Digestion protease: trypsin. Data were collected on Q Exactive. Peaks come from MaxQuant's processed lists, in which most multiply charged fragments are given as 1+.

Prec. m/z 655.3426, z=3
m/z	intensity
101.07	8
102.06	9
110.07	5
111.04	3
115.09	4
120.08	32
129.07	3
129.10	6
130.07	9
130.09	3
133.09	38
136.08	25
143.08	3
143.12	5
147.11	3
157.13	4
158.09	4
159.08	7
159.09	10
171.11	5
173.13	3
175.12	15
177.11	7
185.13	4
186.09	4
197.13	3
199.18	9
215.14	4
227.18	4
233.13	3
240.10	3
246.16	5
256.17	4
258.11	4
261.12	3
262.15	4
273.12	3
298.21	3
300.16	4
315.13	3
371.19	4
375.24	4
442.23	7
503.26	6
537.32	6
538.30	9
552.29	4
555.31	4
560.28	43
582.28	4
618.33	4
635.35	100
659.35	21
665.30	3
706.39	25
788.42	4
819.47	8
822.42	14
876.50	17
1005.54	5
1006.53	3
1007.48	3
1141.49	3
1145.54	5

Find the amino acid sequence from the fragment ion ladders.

Precursor at m/z 655.3426 and 3+, hence neutral mass 1963.006 Da.

y series, C-terminal end first, starting from the mass of water plus a proton (19.018):
y1 175.12: +156.10 = R
y2 262.15: +87.03 = S
y3 375.24: +113.09 = L/I
y4 538.30: +163.06 = Y
y5 635.35: +97.05 = P
y6 706.39: +71.04 = A
y7 819.47: +113.08 = L/I
y8 876.50: +57.03 = G
y9 1005.54: +129.04 = E
Mass difference, last y ion to MH+: 958.47 = residues left unassigned

b ladder (N-terminus first), start = proton (1.007):
b2 143.08: +142.07 = perhaps A + A
b3 256.17: +113.09 = L/I
b4 442.23: +186.06 = E(+57.02)
b5 555.31: +113.08 = L/I
b(n) 1145.54: +590.23 = residues left unassigned

Joining the ladders at b 555.31 and y 1005.54: 404.17 = residues left unassigned

Result: {142.07}LE[+57.0215]L{404.17}EGLAPYLSR, incomplete where a mass is shown. L is written for L/I.

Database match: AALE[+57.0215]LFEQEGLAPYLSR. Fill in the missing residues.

142.07 = AA (calculated 142.074)
404.17 = FEQ (calculated 404.170)
The whole peptide comes to 1963.005 Da, against 1963.006 measured.

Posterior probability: 85%
Also possible: [+57.0215]-AALELFEQEGLAPYLSR (confidence 5%)
Peak labels (first sequence): imm(Q) 101.07 | imm(E) 102.06 | a2 115.09 | imm(F) 120.08 | imm(Y) 136.08 | b2 143.08 | int. GL-CO 143.12 | int. AL-CO 157.13 | y1-NH3 158.09 | int. GL 171.11 | y1 175.12 | int. AL 185.13 | int. PY-CO 233.13 | int. EQ-H2O 240.10 | b3 256.17 | int. EQ 258.11 | int. PY 261.12 | y2 262.15 | int. LE[+57.0215] 300.16 | int. QEG 315.13 | int. ALE[+57.0215] 371.19 | y3 375.24 | b4 442.23 | y4 538.30 | b5 555.31 | y5-NH3 618.33 | y5 635.35 | y6 706.39 | y7 819.47 | y8 876.50 | y9 1005.54 | b10 1145.54